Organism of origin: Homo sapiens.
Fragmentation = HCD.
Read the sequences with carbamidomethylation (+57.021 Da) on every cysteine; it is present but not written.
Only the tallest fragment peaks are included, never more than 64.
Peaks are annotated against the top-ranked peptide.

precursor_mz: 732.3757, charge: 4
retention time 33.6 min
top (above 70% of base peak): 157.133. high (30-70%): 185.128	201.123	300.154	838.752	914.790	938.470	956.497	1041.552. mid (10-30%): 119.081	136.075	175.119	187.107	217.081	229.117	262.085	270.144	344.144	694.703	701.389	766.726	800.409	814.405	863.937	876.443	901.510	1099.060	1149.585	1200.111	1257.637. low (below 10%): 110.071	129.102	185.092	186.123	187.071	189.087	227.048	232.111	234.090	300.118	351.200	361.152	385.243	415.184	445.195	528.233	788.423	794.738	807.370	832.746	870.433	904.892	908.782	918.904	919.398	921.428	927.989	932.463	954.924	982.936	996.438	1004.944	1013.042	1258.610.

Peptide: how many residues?
26 residues in total.

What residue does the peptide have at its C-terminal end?
R, that is, arginine.

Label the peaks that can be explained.
y1+ +R: 175.119
y6+: 701.389
y6++: 351.200
y7+ +S: 788.423
y8+ +L: 901.510
y13++: 814.405
y14++ +V: 863.937
y15++ +K: 927.989
y16++ +G: 956.497
y17++ +L: 1013.042
y18++ +G: 1041.552
y18+++: 694.703
y19++ +D: 1099.060
y20++ +T: 1149.585
y20+++: 766.726
y21++ +T: 1200.111
y21+++: 800.409
y22++ +D: 1257.637
y22+++: 838.752
y23+++ +L: 876.443
y24+++ +D: 914.790
y25+++ +A: 938.470
b2+ +LA: 185.128
b3+ +D: 300.154
a2+: 157.133
internal SP: 185.092
internal GK: 186.123
internal AD: 187.071
internal DT-CO: 189.087
internal LS: 201.123
internal DT: 217.081
internal DL: 229.117
internal DLD: 344.144
internal ADLD: 415.184
internal DLDT: 445.195
Y immonium: 136.075

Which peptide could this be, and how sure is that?
1. LADLDTTDGLGKVYYREDLSPSITQR (confidence 99%)

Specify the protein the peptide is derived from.
Nidogen-1 (NID1, P14543), residues 108 to 133.

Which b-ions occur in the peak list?
b2 and b3.